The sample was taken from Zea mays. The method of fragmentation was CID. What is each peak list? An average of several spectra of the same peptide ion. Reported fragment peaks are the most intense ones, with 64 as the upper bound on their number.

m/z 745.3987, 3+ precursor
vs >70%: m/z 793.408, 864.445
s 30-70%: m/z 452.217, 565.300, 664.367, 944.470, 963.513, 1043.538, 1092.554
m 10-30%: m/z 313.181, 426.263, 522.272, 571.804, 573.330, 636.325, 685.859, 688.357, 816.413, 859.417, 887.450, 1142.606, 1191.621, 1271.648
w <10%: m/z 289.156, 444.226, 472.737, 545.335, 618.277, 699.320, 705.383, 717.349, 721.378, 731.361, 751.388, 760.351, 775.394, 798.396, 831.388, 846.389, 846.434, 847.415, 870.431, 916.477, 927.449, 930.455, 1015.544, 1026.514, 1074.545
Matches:
#1 LAQLFDQAGVVEVAEVIYNR [near certain, 99%]
Modifications: none | Bonds covered: 16 of 19
Peak identities: 864.445 y7, 793.408 y6, 565.300 y4, 664.367 y5, 963.513 y8, 452.217 y3, 1043.538 b10, 944.470 b9, 1092.554 y9, 887.450 b8, 816.413 b7, 313.181 b3, 573.330 b5, 1191.621 y10, 426.263 b4, 1271.648 b12, 1142.606 b11, 688.357 b6, 1026.514 b10-17, 1015.544 a10, 927.449 b9-17, 289.156 y2, 847.415 y7-17, 846.434 y7-18, 798.396 b7-18, 775.394 y6-18, 870.431 b8-17, 545.335 a5, 1074.545 y9-18, 916.477 a9